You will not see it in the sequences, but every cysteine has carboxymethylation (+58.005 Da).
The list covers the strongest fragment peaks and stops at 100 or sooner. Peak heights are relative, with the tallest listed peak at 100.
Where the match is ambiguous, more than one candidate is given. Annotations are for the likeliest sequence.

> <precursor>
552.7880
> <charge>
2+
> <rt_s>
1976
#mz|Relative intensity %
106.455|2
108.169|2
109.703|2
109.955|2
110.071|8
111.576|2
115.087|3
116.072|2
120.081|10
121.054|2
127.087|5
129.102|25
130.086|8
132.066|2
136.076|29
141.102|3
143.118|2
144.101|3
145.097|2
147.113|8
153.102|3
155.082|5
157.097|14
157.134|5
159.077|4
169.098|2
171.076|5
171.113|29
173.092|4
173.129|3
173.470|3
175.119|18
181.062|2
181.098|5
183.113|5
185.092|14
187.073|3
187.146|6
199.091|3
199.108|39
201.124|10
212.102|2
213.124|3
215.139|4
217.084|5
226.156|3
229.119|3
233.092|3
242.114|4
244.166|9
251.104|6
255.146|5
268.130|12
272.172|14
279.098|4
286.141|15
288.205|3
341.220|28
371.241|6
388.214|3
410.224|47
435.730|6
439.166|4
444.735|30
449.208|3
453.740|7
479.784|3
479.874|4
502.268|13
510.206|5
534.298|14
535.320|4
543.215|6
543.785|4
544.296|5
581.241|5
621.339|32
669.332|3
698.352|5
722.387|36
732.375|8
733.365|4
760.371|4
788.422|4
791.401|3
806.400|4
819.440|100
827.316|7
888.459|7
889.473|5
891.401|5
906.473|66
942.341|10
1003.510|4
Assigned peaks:
175.119 → y1 +R
272.172 → y2 +P
371.241 → y3 +V
621.339 → y5 +SY
722.387 → y6 +T
819.440 → y7 +P
410.224 → y7^2
906.473 → y8 +S
453.740 → y8^2
502.268 → y9^2 +P
199.108 → b2 +TP
286.141 → b3 +S
255.146 → y2-NH3
888.459 → y8-H2O
444.735 → y8-H2O^2
181.098 → b2-H2O
268.130 → b3-H2O
171.113 → a2
543.785 → parent-H2O^2
157.097 → int PS-CO
185.092 → int PS
233.092 → int SY-H2O
251.104 → int SY
449.208 → int PTSY
136.076 → Y immonium
Sequence: TPSPTSYVPR
Est. probability: 0.99
Could also be: -
Calculated monoisotopic mass: 1103.5611 Da | Error: +0.3 ppm | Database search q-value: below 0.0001 | Measured neutral mass: 1103.561 Da | Residues the ladder does not order: S6-Y7

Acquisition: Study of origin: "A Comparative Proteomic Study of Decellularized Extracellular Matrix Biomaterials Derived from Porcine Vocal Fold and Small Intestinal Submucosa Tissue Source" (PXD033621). The sample was obtained from Sus scrofa. Enzymatic digestion was performed using trypsin. The instrument in this experiment was Orbitrap Fusion.